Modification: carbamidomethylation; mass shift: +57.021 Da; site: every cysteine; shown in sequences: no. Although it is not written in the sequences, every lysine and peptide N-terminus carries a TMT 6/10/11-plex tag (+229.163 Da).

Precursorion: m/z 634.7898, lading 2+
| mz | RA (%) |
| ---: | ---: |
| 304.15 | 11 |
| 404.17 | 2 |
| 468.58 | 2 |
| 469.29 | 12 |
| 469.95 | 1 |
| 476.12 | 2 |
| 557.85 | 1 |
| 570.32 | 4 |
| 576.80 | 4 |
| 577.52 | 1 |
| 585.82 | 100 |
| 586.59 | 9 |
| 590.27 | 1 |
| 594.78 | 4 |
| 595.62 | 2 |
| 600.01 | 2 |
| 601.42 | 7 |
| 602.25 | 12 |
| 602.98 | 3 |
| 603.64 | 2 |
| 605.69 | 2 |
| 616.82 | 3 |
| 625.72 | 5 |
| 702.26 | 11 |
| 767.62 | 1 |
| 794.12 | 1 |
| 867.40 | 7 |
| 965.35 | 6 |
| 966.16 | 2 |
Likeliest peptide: AVS(+79.97)PEGDER (99%)
Chemical formula: C46[13C]4H83N13[15N]O22P; Monoisotopic mass: 1267.5649 Da; Bond coverage: 3 of 8; Protein match: Rho GTPase-activating protein 32 (Arhgap32, Q811P8); Position in protein: 1821-1829
Identified fragments:
304.15 y2+
469.29 b3-H3PO4+
476.12 y4+
585.82 prec-H3PO4++
625.72 prec-H2O++
702.26 y6+
867.40 b7-H3PO4+
965.35 b7+
966.16 b7+ 13C

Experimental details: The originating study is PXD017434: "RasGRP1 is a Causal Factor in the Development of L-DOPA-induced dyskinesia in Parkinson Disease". The sample analysed here came from Mus musculus. Sample details: material: striatum; treatment: L-DOPA; extract: phosphopeptide enrichment (Fe-NTA). Digestion of the proteins employed trypsin. Peptides were fragmented with CID and the spectra were recorded on Orbitrap Fusion. Fragment m/z values are accurate only to about 0.5.